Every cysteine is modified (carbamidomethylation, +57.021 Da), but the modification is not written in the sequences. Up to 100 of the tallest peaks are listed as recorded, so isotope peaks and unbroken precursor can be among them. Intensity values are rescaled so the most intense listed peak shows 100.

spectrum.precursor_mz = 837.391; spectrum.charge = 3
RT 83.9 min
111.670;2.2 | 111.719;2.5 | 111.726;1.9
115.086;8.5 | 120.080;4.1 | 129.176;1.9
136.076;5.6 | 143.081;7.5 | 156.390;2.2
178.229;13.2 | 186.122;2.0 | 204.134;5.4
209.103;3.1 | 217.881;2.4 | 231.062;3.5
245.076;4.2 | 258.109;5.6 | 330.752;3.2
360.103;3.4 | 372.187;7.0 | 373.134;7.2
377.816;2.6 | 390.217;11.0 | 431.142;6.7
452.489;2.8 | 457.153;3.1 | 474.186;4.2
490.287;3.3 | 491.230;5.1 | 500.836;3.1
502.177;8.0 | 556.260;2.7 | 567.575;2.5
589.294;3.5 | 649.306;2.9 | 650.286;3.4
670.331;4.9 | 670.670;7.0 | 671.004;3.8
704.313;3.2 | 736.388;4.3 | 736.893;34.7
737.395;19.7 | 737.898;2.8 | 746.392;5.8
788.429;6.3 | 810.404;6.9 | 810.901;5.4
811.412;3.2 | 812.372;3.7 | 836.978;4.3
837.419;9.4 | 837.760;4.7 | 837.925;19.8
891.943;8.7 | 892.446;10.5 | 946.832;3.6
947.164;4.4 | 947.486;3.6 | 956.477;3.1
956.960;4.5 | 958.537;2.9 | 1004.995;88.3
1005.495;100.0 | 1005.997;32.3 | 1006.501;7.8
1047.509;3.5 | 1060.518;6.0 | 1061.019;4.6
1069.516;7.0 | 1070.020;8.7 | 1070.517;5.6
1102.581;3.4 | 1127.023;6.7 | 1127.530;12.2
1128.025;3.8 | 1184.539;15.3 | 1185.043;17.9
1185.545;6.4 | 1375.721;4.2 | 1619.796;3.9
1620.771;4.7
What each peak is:
mz,ion
204.134,y2 +GK
390.217,y3 +W
788.429,y7
958.537,y9 +GI
1619.796,y15
810.404,y15++
891.943,y16++ +Y
956.477,y17++ +E
1004.995,y18++ +P
1069.516,y19++ +E
1127.023,y20++ +D
1184.539,y21++ +D
143.081,b2 +AA
258.109,b3 +D
373.134,b4 +D
502.177,b5 +E
186.122,y2-H2O
736.893,y14-H2O++
1060.518,y19-H2O++
115.086,a2
231.062,int DD
245.076,int DE
360.103,int DDE
431.142,int ADDE
457.153,int DDEP
120.080,F immonium
136.076,Y immonium
737.395,y14-H2O++ isotope
737.898,y14-H2O++ 2nd isotope
810.901,y15++ isotope
892.446,y16++ isotope
1005.495,y18++ isotope
1005.997,y18++ 2nd isotope
1006.501,y18++ 3rd isotope
1061.019,y19-H2O++ isotope
1070.020,y19++ isotope
1070.517,y19++ 2nd isotope
1127.530,y20++ isotope
1128.025,y20++ 2nd isotope
1185.043,y21++ isotope
1185.545,y21++ 2nd isotope
Best match: AADDEPEYEDGRGFGIGELVWGK (secure, 99%)
Modified residues: none
Monoisotopic mass: 2509.1397 Da
Explained intensity: 74%
Backbone bonds with an ion: 11 of 22
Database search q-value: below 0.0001
Source protein: DNA (cytosine-5)-methyltransferase 3A (Dnmt3a, O88508)
Protein positions: 273-295
Species: Mus musculus
Precursor neutral mass: 2509.151 Da
Residues the ladder does not order: E9-F14, G15-I16, G17-V20, G22-K23

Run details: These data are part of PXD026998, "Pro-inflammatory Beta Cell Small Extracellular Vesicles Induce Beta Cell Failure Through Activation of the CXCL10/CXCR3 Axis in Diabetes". Biological source: Mus musculus. Sample details: strain: MIN6; material: small extracellular vesicles from beta cells; treatment: pro-inflammatory cytokines. The peptides result from digestion with trypsin. These are HCD spectra acquired on Orbitrap Fusion Lumos.